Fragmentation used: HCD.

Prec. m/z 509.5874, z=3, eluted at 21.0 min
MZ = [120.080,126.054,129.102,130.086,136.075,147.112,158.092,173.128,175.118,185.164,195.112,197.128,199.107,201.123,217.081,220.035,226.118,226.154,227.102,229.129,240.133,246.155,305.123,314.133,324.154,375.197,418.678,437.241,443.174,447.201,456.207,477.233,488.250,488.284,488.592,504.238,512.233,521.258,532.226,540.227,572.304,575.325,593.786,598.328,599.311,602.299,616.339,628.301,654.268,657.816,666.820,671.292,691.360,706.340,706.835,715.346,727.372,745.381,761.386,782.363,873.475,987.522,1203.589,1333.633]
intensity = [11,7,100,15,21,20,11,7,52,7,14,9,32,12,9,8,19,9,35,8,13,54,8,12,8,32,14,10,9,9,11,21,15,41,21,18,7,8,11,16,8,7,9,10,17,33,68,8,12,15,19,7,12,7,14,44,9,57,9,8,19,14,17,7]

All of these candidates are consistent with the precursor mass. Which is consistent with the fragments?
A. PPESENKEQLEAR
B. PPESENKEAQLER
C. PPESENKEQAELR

A.

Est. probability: 0.99
Peak annotations: {"616.339": "y5", "745.381": "y6", "246.155": "y2", "175.118": "y1", "715.346": "y12(2+)", "488.284": "y4", "227.102": "PE internal", "602.299": "y10(2+)", "199.107": "PE-28 internal", "375.197": "y3", "477.233": "y12(3+)", "666.820": "y11(2+)", "873.475": "y7", "599.311": "y5-17", "1203.589": "y10", "540.227": "b5", "657.816": "y11-18(2+)", "706.835": "y12-17(2+)", "195.112": "b2", "987.522": "y8", "654.268": "b6", "314.133": "PES internal", "158.092": "y1-17", "456.207": "b8(2+)", "437.241": "y7(2+)", "598.328": "y5-18", "447.201": "b8-18(2+)", "593.786": "y10-17(2+)", "443.174": "PESE internal", "727.372": "y6-18", "217.081": "ES internal", "782.363": "b7", "229.129": "y2-17", "324.154": "b3", "512.233": "a5", "706.340": "y12-18(2+)"}